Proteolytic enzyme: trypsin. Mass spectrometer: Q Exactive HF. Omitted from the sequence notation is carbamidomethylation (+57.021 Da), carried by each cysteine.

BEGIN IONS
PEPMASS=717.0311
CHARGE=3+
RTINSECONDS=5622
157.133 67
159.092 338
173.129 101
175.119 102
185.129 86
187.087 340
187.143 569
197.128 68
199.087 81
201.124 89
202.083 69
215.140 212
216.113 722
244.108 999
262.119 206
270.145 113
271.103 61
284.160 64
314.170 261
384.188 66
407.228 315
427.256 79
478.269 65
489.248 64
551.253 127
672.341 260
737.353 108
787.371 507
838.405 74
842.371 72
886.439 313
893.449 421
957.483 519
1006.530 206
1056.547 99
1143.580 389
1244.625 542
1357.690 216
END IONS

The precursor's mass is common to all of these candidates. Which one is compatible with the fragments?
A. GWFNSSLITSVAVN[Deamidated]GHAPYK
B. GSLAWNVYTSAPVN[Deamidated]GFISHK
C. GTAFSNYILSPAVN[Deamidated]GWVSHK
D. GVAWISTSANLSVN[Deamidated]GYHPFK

Option A. Tally of matched b and y ions: 11 for A, 0 for B, 0 for C and 0 for D.

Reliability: 0.99
Annotated peaks: 159.092: imm W, 173.129: int(SL-CO), 187.143: int(IT-CO), 197.128: int(IT-H2O), 201.124: int(SL), 202.083: int(NS), 215.140: int(IT), 216.113: a2, 244.108: b2, 262.119: int(FN), 407.228: y3, 478.269: y4, 672.341: y6, 787.371: y7, 886.439: y8, 957.483: y9, 1056.547: y10, 1143.580: y11, 1244.625: y12, 1357.690: y13